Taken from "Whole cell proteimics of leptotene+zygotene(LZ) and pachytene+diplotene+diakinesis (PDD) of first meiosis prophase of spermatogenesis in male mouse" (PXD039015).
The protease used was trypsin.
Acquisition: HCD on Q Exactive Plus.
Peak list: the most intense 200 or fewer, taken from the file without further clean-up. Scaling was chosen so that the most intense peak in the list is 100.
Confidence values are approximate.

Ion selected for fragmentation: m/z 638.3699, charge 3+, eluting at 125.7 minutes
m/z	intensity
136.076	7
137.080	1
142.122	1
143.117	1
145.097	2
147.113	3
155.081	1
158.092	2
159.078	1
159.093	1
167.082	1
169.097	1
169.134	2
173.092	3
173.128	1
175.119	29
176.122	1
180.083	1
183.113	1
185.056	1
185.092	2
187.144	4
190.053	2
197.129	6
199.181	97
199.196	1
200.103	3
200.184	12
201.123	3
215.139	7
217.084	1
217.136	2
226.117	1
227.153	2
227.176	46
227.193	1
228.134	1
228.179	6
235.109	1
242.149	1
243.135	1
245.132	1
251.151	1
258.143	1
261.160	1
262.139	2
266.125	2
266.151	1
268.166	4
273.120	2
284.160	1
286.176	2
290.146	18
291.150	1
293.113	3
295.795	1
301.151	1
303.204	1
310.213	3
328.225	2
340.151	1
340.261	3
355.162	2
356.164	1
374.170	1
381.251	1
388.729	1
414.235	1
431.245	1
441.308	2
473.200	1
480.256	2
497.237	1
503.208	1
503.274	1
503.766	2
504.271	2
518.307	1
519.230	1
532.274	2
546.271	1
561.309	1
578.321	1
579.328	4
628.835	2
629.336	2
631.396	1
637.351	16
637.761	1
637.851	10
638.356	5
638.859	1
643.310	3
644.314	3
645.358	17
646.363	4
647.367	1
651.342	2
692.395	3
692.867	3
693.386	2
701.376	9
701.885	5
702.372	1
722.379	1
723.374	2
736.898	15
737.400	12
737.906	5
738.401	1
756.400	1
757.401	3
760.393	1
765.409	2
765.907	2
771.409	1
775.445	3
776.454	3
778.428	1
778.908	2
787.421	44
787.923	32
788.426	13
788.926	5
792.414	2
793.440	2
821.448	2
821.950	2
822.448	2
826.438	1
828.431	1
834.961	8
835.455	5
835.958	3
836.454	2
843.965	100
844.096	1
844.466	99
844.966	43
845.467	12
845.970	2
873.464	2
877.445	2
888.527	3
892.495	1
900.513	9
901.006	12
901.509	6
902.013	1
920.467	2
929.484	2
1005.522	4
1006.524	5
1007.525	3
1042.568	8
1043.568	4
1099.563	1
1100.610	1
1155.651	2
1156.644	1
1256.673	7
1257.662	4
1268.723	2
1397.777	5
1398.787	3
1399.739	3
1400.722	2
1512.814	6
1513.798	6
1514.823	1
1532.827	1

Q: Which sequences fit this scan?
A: IILTAQPFRLDLLEDR
Match probability: 0.99

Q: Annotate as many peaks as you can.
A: internal TA-CO = 145.097, internal TA-H2O = 155.081, y_1-NH3 = 158.092, internal TA = 173.092, y_1 = 175.119, y_1 M+1 = 176.122, internal LT-CO = 187.144, internal LT-H2O = 197.129, a_2 = 199.181, internal AQ = 200.103, a_2 M+1 = 200.184, internal LT = 215.139, internal QP = 226.117, b_2 = 227.176, b_2 M+1 = 228.179, internal LE = 243.135, internal LTA-H2O = 268.166, y_2-NH3 = 273.120, internal LTA = 286.176, y_2 = 290.146, y_2 M+1 = 291.150, internal TAQ = 301.151, internal ILT-H2O = 310.213, internal ILT = 328.225, b_3 = 340.261, internal LTAQ = 414.235, b_4 = 441.308, y_4 = 532.274, y_10-NH3 2+ = 628.835, y_10-NH3 2+ M+1 = 629.336, y_5 = 645.358, y_5 M+1 = 646.363, y_5 M+2 = 647.367, y_11-NH3 2+ = 692.867, y_11 2+ = 701.376, y_12 2+ = 736.898, y_12 2+ M+1 = 737.400, y_12 2+ M+2 = 737.906, y_12 2+ M+3 = 738.401, y_13-NH3 2+ = 778.908, y_13 2+ = 787.421, y_13 2+ M+1 = 787.923, y_13 2+ M+2 = 788.426, y_13 2+ M+3 = 788.926, y_14-H2O 2+ = 834.961, y_14 2+ = 843.965, y_14 2+ M+1 = 844.466, y_14 2+ M+2 = 844.966, y_14 2+ M+3 = 845.467, y_7 = 873.464, y_15 2+ = 900.513, y_15 2+ M+1 = 901.006, y_15 2+ M+2 = 901.509, y_15 2+ M+3 = 902.013, y_10-NH3 = 1256.673

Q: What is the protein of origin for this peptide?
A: Neutral alpha-glucosidase AB (Ganab, Q8BHN3), residues 149 to 164.

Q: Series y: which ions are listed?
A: y1, y2, y4, y5, y7, y11, y12, y13, y14 and y15.

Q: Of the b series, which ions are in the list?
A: b2, b3 and b4.

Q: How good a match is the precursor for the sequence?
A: The calculated m/z is 638.3667, so the error is +5.1 ppm.